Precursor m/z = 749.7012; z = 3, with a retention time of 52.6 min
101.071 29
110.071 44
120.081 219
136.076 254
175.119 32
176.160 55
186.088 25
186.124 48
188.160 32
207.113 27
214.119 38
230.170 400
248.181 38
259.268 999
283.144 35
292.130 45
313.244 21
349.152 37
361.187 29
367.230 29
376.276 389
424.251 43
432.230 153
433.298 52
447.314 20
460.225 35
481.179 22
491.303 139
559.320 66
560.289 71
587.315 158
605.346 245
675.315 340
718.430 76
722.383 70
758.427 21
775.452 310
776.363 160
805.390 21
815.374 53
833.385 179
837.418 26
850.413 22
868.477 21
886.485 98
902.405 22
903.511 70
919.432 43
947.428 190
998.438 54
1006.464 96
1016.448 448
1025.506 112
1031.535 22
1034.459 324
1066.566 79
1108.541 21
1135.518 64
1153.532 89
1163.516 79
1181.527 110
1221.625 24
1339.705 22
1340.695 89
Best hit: [+229.1629]-SDQDTGNSFYQGLNDK[+229.1629], 99%
Calculated monoisotopic mass: 2246.0857 Da; Precursor error: -1.7 ppm; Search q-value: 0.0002; Protein: Oligopeptidase PepF (pepF, O31605); Taxon: Bacillus subtilis; Neutral mass: 2246.082 Da; Order not shown by the fragments: S1-D2
Assignments: b8-H2O 1016.448, tag ion 230.170, y1 376.276, b4 675.315, b8 1034.459, y5 775.452, imm. Y 136.076, y3 605.346, imm. F 120.081, b7 947.428, b6 833.385, b5 776.363, b2 432.230, y2 491.303, b9 1181.527, y6-NH3 886.485, a8 1006.464, a9 1153.532, y7 1066.566, b9-H2O 1163.516, y4 718.430, b3 560.289, y6 903.511, b6-H2O 815.374, int YQ 292.130, a7 919.432, int NSF 349.152, imm. Q 101.071, int QG 186.088, a6 805.390, y5-NH3 758.427

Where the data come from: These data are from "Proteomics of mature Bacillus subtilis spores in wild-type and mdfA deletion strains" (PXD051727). The sample was taken from Bacillus subtilis PY79. The protease here was trypsin. MS instrument: Orbitrap Fusion.